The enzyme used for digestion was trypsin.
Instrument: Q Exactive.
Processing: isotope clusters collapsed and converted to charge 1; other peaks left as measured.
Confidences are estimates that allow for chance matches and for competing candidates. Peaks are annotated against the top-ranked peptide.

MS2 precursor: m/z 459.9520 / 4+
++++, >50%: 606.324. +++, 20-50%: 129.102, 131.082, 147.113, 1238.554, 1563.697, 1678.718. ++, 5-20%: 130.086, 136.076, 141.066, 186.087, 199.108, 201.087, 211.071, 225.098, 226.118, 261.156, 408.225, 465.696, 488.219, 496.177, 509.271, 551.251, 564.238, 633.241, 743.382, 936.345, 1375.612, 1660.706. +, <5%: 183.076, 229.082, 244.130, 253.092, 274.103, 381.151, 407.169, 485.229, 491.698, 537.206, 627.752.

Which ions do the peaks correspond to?
y1 147.113, y2 261.156, y2++ 131.082, y3 408.225, y4 509.271, y5 606.324, y6 743.382, y9++ 551.251, y10 1238.554, y11 1375.612, y12+++ 488.219, y13 1563.697, y14 1678.718, b2 274.103, b14+++ 564.238, y1-H2O 129.102, y1-NH3 130.086, y2-NH3 244.130, y8-NH3++ 485.229, y14-H2O 1660.706, internal PT 199.108, internal SH 225.098, internal HD 253.092, internal HDQ 381.151, internal HDQD 496.177

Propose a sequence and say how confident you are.
(cam)-TDTSHHDQDHPTFNK - 0.85; or something unlisted - 0.15